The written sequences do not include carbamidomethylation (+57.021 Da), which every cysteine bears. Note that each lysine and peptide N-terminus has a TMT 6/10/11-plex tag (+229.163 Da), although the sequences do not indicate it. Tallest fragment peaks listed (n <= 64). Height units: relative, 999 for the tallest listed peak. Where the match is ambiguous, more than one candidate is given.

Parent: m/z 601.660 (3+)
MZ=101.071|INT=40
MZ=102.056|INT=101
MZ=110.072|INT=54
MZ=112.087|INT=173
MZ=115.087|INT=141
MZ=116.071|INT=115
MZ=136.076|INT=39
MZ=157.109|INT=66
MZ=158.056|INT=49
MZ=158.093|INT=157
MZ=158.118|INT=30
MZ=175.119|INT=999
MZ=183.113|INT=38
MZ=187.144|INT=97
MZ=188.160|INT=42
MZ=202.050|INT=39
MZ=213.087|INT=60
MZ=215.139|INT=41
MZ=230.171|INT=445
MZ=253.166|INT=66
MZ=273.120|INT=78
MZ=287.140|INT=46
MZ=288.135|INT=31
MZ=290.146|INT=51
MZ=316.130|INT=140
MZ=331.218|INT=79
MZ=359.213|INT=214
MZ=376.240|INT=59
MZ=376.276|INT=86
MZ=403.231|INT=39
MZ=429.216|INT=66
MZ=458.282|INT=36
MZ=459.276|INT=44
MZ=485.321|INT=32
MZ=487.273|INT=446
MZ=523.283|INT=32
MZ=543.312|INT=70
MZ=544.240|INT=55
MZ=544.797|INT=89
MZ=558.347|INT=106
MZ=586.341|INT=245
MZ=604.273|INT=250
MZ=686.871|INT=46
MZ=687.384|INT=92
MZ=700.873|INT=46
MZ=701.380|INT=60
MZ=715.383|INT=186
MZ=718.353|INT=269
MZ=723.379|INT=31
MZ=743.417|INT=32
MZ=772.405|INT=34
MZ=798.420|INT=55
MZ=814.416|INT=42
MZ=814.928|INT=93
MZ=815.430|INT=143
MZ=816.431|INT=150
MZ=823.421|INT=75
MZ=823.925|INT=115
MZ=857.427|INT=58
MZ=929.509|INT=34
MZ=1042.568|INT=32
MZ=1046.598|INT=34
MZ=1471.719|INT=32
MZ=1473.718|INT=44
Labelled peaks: 175.119 y1 +R, 290.146 y2 +D, 403.231 y3 +I, 718.353 y5 +PW[Dioxidation], 544.797 y8²⁺ +TLR, 359.213 b1 +E, 487.273 b2 +Q, 586.341 b3 +V, 715.383 b4 +E, 816.431 b5 +T, 929.509 b6 +L, 543.312 b7²⁺ +R, 700.873 b9²⁺ +PW[Dioxidation], 814.928 b11²⁺ +ID, 157.109 y1-H2O, 158.093 y1-NH3, 273.120 y2-NH3, 604.273 y4-NH3, 857.427 y6-NH3, 429.216 y6-NH3²⁺, 798.420 b5-H2O, 331.218 a1, 459.276 a2, 558.347 a3, 687.384 a4, 187.144 int. TL-CO, 215.139 int. TL, 288.135 int. PW[Dioxidation]-CO, 316.130 int. PW[Dioxidation], 544.240 int. PW[Dioxidation]ID, 101.071 Imm-Q, 102.056 Imm-E, 112.087 Imm-R-NH3, 230.171 cleaved tag, 701.380 b9²⁺ isotope, 815.430 b11²⁺ isotope
Putative peptide: EQVETLRPW[Dioxidation]IDR - very likely
Mods: dioxidation on W9 | Molecular formula: C76[13C]4H128N21[15N]O25 | Backbone bonds with an ion: 10 of 11 | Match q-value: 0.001 | Source protein: Dystonin (Dst, Q91ZU6) | Species: Mus musculus | Observed mass: 1801.958 Da | Order taken from the database: P8-W9

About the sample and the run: The origin of the sample is Mus musculus. Conditions of this sample: strain: C57BL/6 background; material: tibialis anterior muscle; health: mixed: healthy and Duchenne muscular dystrophy models; time: 80 weeks of age; multiplexed genotypes: wild type, mdx, mdx52 (3 mice each); fraction: IEF fraction 54. For digestion, trypsin was used. Recorded with HCD fragmentation (instrument: Q Exactive).